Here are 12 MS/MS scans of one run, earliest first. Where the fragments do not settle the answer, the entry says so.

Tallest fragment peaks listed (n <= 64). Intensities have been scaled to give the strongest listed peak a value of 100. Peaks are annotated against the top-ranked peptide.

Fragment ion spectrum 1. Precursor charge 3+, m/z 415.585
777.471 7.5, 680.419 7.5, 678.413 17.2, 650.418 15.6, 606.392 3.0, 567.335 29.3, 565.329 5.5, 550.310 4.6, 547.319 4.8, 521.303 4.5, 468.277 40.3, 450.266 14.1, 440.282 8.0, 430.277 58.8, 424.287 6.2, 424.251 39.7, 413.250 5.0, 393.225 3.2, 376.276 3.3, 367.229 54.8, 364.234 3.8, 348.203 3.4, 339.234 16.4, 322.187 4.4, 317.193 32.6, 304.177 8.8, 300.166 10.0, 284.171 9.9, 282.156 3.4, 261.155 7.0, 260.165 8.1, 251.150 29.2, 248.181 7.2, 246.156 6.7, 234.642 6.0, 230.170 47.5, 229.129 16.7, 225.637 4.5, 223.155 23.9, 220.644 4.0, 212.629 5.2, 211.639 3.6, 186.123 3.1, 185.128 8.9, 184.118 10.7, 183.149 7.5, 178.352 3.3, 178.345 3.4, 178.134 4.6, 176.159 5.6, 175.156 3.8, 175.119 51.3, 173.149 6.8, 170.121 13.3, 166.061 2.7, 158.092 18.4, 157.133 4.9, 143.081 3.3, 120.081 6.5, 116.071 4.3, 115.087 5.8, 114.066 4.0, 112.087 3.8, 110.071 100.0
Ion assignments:
imm H 110.07
imm R-NH3 112.09
AA-CO internal 115.09
AA internal 143.08
IA-CO internal 157.13
y1-NH3 158.09
y1 175.12
b1++ 184.12
IA internal 185.13
LH-CO internal 223.16
b2-H2O++ 225.64
y2-NH3 229.13
whole tag 230.17
b2++ 234.64
y2 246.16
LH internal 251.15
y5++ 284.17
y3-NH3 300.17
y3 317.19
HIA internal 322.19
a1 339.23
PLH internal 348.20
LHI internal 364.23
b1 367.23
HIAA internal 393.23
y4-NH3 413.25
y4 430.28
a2 440.28
b2-H2O 450.27
b2 468.28
b3-H2O 547.32
y5-NH3 550.31
b3 565.33
y5 567.34
a4 650.42
b4 678.41
y6 680.42
y7 777.47
Hits:
1. (+229.16)-HTPLHIAAR (70%)
2. (+229.16)-HTPLHLAAR (25%)

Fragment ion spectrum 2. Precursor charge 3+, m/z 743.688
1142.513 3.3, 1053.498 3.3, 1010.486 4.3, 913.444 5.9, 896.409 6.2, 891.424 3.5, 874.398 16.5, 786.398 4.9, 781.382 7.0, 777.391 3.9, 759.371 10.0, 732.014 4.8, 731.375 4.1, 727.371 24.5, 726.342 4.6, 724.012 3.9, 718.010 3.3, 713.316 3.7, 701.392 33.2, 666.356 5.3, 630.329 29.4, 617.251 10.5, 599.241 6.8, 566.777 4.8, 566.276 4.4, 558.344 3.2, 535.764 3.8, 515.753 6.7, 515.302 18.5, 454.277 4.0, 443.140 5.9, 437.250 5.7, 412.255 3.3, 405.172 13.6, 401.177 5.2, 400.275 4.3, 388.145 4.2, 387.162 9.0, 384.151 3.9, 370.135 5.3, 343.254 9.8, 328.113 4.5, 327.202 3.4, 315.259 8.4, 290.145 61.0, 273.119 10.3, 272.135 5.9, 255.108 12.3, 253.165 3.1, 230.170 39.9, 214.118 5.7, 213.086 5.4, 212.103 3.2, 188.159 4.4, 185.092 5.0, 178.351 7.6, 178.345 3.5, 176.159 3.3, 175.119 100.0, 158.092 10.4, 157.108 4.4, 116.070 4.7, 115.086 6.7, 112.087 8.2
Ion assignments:
imm R-NH3 112.09
y1-H2O 157.11
y1-NH3 158.09
y1 175.12
PS internal 185.09
PD internal 213.09
whole tag 230.17
y2-H2O 272.14
y2-NH3 273.12
y2 290.15
a1 315.26
PDD internal 328.11
b1 343.25
y3-H2O 387.16
y3-NH3 388.15
b2 400.28
EDR internal 401.18
y3 405.17
PDDD internal 443.14
PSLR internal 454.28
b3 515.30
b7++ 515.75
y9++ 535.76
y5-H2O 599.24
y5 617.25
b4 630.33
PSLRPD internal 666.36
a5 731.38
b5 759.37
b6 874.40
y9-NH3 1053.50
b8-NH3 1142.51
Hits:
1. (+229.16)-LGDDEDREPSLRPDDDR (99%)
Monoisotopic mass: 2228.0508 Da
Species: Homo sapiens

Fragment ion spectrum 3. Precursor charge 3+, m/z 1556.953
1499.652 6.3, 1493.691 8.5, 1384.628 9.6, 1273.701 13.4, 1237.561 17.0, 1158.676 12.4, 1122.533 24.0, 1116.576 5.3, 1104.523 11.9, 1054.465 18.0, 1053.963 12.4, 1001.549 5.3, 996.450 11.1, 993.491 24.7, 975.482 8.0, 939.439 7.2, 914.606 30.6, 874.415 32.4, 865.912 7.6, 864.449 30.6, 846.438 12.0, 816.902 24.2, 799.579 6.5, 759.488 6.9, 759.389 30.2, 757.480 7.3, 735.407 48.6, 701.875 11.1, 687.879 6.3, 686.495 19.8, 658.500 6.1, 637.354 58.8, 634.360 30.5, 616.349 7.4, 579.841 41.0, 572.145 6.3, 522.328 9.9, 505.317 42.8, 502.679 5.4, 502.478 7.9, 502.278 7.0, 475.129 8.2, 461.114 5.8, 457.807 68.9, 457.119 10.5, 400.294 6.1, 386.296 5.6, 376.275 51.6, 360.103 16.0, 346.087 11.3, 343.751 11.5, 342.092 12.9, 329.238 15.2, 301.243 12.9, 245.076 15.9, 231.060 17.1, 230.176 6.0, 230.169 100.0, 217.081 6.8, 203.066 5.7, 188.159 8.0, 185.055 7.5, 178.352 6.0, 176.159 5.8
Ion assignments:
DD-CO internal 203.07
DE-CO internal 217.08
whole tag 230.17
DD internal 231.06
DE internal 245.08
a1 301.24
b1 329.24
DED-H2O internal 342.09
b2++ 343.75
DDD internal 346.09
DED internal 360.10
y1 376.28
b3++ 400.29
b4++ 457.81
DDDD internal 461.11
DEDD internal 475.13
y2 505.32
b5++ 522.33
b6++ 579.84
y3-H2O 616.35
y3 634.36
b7++ 637.35
a2 658.50
b2 686.50
b8++ 701.88
y4 735.41
b9++ 759.39
b3 799.58
b10++ 816.90
y5-H2O 846.44
y5 864.45
b11++ 874.42
b4 914.61
y6-H2O 975.48
y6 993.49
b13++ 996.45
b14++ 1053.96
b14++ isotope 1054.47
y7-H2O 1104.52
y7 1122.53
b6 1158.68
y8 1237.56
b7 1273.70
y9 1384.63
y10 1499.65
Hits:
1. (+229.16)-VK(+229.16)LDEDDEDDDEDDEDDEDDDDDDFDEEETEEK(+229.16) (99%)
Monoisotopic mass: 4667.8418 Da
Species: Mus musculus

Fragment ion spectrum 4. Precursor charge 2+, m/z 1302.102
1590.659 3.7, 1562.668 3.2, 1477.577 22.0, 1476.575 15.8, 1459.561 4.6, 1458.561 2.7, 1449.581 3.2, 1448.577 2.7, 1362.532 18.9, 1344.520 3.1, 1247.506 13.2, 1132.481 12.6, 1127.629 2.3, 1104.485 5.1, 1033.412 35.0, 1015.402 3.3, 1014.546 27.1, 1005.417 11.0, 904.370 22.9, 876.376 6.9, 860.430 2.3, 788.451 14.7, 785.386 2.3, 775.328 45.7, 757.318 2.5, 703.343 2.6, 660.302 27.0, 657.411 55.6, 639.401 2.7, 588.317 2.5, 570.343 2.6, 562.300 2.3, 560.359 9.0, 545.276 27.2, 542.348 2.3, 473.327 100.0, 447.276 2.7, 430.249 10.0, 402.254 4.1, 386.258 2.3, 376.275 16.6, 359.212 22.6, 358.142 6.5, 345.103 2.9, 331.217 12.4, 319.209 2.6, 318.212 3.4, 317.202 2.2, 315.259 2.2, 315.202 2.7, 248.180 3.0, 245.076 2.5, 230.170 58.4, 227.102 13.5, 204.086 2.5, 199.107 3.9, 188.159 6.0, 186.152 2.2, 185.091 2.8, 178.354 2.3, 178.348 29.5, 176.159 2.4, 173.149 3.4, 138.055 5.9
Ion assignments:
PS internal 185.09
PE-CO internal 199.11
PE internal 227.10
whole tag 230.17
DE internal 245.08
a1 331.22
DDN internal 345.10
PEM internal 358.14
b1 359.21
y1 376.28
a2 402.25
b2 430.25
y2 473.33
y3-H2O 542.35
b3 545.28
y3 560.36
y4-H2O 639.40
y4 657.41
b4 660.30
b5-H2O 757.32
b5 775.33
y5 788.45
a6 876.38
b6 904.37
a7 1005.42
y7 1014.55
b7-H2O 1015.40
b7 1033.41
a8 1104.49
y8 1127.63
b8 1132.48
b9 1247.51
b10-H2O 1344.52
b10 1362.53
a11 1448.58
a11 isotope 1449.58
b11-H2O 1458.56
b11-NH3 1459.56
b11 1476.58
b11 isotope 1477.58
Hits:
1. (+229.16)-EADDDEEVDDNIPEMPSPK(+229.16) (99%)
Monoisotopic mass: 2602.1998 Da
Species: Homo sapiens

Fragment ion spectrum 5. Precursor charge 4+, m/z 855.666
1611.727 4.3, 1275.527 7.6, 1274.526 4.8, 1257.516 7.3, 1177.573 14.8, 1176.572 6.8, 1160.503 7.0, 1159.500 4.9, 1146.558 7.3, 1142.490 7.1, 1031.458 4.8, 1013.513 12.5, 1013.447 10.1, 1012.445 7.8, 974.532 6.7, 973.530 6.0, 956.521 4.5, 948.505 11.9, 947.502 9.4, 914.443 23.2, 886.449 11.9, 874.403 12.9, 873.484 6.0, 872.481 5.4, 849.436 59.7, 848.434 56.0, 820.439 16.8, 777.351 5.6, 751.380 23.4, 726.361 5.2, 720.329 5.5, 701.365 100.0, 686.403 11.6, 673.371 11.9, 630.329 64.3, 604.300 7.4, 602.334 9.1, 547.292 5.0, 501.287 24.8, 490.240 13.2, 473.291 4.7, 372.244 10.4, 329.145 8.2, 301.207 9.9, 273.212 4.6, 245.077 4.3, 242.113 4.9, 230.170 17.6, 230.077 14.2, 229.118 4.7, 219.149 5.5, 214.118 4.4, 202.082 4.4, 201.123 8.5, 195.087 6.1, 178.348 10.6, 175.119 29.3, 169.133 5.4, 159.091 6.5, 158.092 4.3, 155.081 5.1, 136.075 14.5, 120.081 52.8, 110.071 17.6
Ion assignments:
imm H 110.07
imm F 120.08
imm Y 136.08
y1-NH3 158.09
y1 175.12
whole tag 230.17
SGP internal 242.11
b3 547.29
b9++ 604.30
b5 751.38
a6 886.45
b6 914.44
b7 1013.51
Hits:
1. (+229.16)-ESTFGYVHGVSGPVVTAC(+57.02)DMAGAAM(+15.99)YELVR (35%)
2. (+229.16)-ESTFGYVHGVSGPVVTAC(+57.02)DM(+15.99)AGAAMYELVR (25%)

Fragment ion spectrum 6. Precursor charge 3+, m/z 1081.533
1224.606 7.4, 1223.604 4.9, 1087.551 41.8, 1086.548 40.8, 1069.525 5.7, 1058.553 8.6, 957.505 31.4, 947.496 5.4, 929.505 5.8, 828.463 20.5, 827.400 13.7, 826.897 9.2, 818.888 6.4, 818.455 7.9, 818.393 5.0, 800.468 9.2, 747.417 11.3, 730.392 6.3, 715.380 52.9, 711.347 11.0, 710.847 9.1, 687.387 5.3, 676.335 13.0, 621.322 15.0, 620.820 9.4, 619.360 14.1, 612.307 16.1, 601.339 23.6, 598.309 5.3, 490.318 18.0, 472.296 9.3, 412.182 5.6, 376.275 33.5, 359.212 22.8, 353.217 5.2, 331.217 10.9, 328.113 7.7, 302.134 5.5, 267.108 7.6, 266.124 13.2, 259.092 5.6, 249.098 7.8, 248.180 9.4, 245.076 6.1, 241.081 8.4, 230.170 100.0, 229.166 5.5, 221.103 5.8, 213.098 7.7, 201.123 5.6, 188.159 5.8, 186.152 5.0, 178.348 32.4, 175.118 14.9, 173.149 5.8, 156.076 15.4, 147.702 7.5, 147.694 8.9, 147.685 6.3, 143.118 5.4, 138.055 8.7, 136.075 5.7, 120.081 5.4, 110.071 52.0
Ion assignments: none made
Hits: no peptide assigned

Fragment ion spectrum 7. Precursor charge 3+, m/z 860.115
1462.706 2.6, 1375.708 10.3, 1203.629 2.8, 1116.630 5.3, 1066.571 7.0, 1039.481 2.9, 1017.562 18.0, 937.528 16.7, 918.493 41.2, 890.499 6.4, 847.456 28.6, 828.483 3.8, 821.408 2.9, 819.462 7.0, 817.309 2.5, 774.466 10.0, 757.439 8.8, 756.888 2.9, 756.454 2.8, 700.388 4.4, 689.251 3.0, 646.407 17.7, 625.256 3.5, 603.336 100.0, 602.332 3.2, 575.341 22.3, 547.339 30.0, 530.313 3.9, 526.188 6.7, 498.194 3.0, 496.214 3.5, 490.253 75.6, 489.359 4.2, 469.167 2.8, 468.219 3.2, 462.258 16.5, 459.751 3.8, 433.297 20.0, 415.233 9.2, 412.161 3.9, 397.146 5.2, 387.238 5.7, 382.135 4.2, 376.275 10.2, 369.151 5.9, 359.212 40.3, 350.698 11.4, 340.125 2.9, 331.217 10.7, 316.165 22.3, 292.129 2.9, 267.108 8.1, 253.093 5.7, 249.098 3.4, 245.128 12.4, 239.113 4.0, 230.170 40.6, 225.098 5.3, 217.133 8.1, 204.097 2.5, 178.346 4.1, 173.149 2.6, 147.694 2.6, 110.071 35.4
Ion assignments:
imm H 110.07
PF-CO internal 217.13
DH-CO internal 225.10
whole tag 230.17
HE-CO internal 239.11
PF internal 245.13
HE-H2O internal 249.10
DH internal 253.09
HE internal 267.11
YQ internal 292.13
PFA internal 316.17
a1 331.22
SDH internal 340.13
b1 359.21
y1 376.28
DHE internal 382.14
GSDH internal 397.15
PFAV internal 415.23
y2 433.30
a2 462.26
SDHE internal 469.17
b2 490.25
y3-NH3 530.31
y3 547.34
a3 575.34
b3 603.34
y4 646.41
b4 700.39
b12++ 756.89
y5-NH3 757.44
y5 774.47
a5 819.46
b13++ 821.41
b5 847.46
a6 890.50
b6 918.49
y6 937.53
b7 1017.56
y7 1066.57
b8 1116.63
y8 1203.63
b11 1375.71
y11 1462.71
Hits:
1. (+229.16)-EMIPFAVVGSDHEYQVNGK(+229.16) (99%)
Monoisotopic mass: 2577.3303 Da

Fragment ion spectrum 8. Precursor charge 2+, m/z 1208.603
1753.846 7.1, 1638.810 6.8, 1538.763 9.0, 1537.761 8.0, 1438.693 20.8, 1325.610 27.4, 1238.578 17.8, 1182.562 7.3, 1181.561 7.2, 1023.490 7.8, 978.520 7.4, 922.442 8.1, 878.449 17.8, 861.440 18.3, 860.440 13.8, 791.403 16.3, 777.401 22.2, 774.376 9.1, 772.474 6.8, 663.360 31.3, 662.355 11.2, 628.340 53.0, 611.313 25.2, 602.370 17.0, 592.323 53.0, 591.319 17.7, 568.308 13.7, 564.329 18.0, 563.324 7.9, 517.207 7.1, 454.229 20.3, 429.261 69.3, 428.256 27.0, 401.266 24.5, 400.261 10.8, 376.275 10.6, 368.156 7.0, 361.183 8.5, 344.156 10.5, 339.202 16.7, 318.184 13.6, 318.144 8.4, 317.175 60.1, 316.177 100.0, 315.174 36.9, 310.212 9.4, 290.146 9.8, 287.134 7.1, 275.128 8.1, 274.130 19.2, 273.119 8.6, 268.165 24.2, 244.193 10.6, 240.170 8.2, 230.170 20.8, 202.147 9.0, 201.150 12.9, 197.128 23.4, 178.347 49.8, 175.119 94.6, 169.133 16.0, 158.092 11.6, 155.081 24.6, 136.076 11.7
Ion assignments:
imm Y 136.08
y1-NH3 158.09
y1 175.12
whole tag 230.17
PGI internal 268.17
y2-NH3 273.12
ANT internal 287.13
y2 290.15
YPG internal 318.14
PGIA internal 339.20
y3-NH3 344.16
y3 361.18
PGIAD internal 454.23
y6-NH3 611.31
y6 628.34
y7-NH3 774.38
y7 791.40
y8 922.44
y9 1023.49
y11 1181.56
y11 isotope 1182.56
y12 1238.58
y13 1325.61
y14 1438.69
Hits:
1. (+229.16)-DLYANTALSGGTTMYPGIADR (99%)
Monoisotopic mass: 2415.1943 Da
Species: Mus musculus

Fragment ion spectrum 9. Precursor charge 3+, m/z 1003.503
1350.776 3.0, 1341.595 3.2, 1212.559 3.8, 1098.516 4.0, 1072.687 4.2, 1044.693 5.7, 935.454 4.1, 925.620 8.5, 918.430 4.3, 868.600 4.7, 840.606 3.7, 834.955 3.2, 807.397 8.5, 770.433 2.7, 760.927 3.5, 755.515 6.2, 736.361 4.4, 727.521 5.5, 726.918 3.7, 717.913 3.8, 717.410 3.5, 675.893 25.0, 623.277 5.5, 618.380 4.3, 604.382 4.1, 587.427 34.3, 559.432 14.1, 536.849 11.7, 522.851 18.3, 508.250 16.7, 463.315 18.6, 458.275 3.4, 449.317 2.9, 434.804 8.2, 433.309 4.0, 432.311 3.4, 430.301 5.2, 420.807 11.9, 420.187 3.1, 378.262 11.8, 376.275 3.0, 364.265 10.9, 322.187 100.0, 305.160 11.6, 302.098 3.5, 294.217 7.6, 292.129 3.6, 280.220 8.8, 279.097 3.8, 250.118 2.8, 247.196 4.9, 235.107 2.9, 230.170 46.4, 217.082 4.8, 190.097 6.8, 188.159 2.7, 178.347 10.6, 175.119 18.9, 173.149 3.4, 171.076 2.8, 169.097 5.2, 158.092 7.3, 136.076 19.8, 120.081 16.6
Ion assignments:
imm F 120.08
imm Y 136.08
y1-NH3 158.09
PA internal 169.10
y1 175.12
DT internal 217.08
whole tag 230.17
YD internal 279.10
YQ internal 292.13
b1++ 294.22
DAD internal 302.10
y2-NH3 305.16
y2 322.19
b3++ 378.26
y3-NH3 420.19
b4++ 434.80
b5++ 463.32
y4 508.25
b6++ 536.85
a1 559.43
b1 587.43
b7++ 618.38
y5 623.28
b8++ 675.89
b9-H2O++ 717.41
b9-H2O++ isotope 717.91
a3 727.52
y6 736.36
b3 755.52
b10-H2O++ 760.93
y7 807.40
a4 840.61
b4 868.60
y8-NH3 918.43
b5 925.62
y8 935.45
a6 1044.69
b6 1072.69
y9 1098.52
y10 1212.56
y11 1341.60
b8 1350.78
Hits:
1. (+229.16)-K(+229.16)PALGFYDTSEENYQALDADFR (99%)
Monoisotopic mass: 3007.4969 Da

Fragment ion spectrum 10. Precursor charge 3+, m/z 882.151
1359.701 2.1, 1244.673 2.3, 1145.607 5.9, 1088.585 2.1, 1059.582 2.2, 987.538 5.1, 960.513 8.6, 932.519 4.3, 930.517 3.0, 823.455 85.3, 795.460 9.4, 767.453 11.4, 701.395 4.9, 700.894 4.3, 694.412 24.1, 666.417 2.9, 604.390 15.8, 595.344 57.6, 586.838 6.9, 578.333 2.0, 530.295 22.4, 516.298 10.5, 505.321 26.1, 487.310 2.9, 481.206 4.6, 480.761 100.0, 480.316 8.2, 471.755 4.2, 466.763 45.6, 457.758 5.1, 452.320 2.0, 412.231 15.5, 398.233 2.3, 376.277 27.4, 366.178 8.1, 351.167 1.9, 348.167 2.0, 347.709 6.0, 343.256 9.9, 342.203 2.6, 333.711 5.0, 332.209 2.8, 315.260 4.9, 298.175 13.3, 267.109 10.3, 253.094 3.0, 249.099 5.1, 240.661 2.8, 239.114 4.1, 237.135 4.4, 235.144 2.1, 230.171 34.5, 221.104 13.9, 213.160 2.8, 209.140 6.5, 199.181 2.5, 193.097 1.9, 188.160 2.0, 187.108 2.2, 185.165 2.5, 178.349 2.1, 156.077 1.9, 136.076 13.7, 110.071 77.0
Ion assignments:
imm H 110.07
imm Y 136.08
VL-CO internal 185.17
HV-CO internal 209.14
VL internal 213.16
whole tag 230.17
HV internal 237.14
EH-CO internal 239.11
b2++ 240.66
EH-H2O internal 249.10
HD internal 253.09
EH internal 267.11
b3++ 298.18
a1 315.26
LID internal 342.20
b1 343.26
b4++ 347.71
VEH-H2O internal 348.17
VEH internal 366.18
y1 376.28
b5++ 412.23
a2 452.32
b6-H2O++ 471.76
b2 480.32
b6++ 480.76
HDVE internal 481.21
y2-H2O 487.31
y2 505.32
b7++ 530.30
b8++ 586.84
b3 595.34
y3 604.39
a4 666.42
b4 694.41
b10++ 700.89
b10++ isotope 701.40
y4 767.45
a5 795.46
b5 823.46
y5 930.52
a6 932.52
b6 960.51
y6 987.54
b7 1059.58
y7 1088.59
y8 1145.61
y9 1244.67
y10 1359.70
Hits:
1. (+229.16)-LHDVEHVLIDVGTGYYVEK(+229.16) (99%)
Monoisotopic mass: 2643.4314 Da

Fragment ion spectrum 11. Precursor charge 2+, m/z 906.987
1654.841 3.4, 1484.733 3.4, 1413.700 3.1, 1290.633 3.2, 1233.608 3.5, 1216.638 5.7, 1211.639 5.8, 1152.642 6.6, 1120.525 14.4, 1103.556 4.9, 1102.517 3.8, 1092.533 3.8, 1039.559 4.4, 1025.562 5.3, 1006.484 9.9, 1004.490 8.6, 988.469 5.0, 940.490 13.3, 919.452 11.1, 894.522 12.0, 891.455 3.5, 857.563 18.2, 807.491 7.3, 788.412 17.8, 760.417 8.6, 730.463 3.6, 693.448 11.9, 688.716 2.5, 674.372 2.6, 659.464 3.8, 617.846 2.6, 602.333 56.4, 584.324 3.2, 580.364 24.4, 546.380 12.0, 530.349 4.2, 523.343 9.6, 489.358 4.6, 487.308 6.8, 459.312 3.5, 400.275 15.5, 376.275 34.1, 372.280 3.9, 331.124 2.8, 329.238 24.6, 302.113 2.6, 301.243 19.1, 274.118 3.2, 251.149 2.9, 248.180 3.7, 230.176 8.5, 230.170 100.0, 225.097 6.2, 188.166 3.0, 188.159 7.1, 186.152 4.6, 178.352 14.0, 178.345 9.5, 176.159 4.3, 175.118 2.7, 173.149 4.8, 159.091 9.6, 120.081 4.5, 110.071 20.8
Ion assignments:
imm F 120.08
imm W 159.09
whole tag 230.17
DW-CO internal 274.12
a1 301.24
DW internal 302.11
b1 329.24
a2 372.28
y1 376.28
b2 400.28
a3 459.31
b3 487.31
y2 523.34
y3 580.36
b4-H2O 584.32
b4 602.33
y4 693.45
a5 760.42
b5 788.41
y5 807.49
a6 891.46
y6 894.52
b6 919.45
b7-H2O 988.47
b7 1006.48
y7 1025.56
a8 1092.53
b8-H2O 1102.52
b8 1120.53
y8 1211.64
b9 1233.61
b10 1290.63
y10 1413.70
y11 1484.73
Hits:
1. (+229.16)-VASDWMSNLGFK(+229.16) (99%)
Monoisotopic mass: 1811.9646 Da
Species: Mus musculus

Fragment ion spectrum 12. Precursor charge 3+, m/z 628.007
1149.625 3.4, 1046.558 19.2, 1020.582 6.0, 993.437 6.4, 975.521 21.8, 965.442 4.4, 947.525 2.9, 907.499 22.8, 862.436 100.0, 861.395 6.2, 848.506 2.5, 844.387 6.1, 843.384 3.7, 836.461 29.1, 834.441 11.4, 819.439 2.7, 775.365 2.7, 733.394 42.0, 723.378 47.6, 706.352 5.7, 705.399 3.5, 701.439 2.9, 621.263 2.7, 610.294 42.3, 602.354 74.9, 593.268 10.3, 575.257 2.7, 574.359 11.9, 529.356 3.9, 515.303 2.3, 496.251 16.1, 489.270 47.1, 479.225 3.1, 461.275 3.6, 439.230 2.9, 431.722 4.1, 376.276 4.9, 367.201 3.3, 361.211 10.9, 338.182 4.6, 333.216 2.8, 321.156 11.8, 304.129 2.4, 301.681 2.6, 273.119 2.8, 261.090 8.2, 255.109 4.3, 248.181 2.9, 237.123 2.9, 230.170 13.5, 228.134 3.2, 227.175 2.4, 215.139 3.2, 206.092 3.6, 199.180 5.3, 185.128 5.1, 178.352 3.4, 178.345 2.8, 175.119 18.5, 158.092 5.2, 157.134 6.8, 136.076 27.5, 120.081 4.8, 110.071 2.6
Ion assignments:
imm Y 136.08
LA-CO internal 157.13
y1-NH3 158.09
y1 175.12
LA internal 185.13
IL-CO internal 199.18
IL internal 227.18
LN internal 228.13
whole tag 230.17
NGT-H2O internal 255.11
ME internal 261.09
NGT internal 273.12
y2-NH3 321.16
a1 333.22
y2 338.18
b1 361.21
y3 439.23
a2 461.28
y4-NH3 479.23
b2 489.27
y4 496.25
a3 574.36
y5-NH3 593.27
b3 602.35
y5 610.29
a4 705.40
y6-NH3 706.35
y6 723.38
b4 733.39
y7-NH3 819.44
a5 834.44
y7 836.46
b5 862.44
y8 907.50
a6 947.53
b6 975.52
y9 1020.58
b7 1046.56
y10 1149.63
Hits:
1. (+229.16)-MQLMELAILNGTYR (99%)
Monoisotopic mass: 1881.0055 Da

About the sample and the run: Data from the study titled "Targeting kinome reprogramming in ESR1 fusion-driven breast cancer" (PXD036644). Species listed for the study: Homo sapiens and Mus musculus. Experimental condition: material: patient-derived xenograft tumor; clinical group: ER-positive breast cancer; fraction: 04. Proteolysis: trypsin. Mass spectrometer LTQ Orbitrap, fragmentation HCD.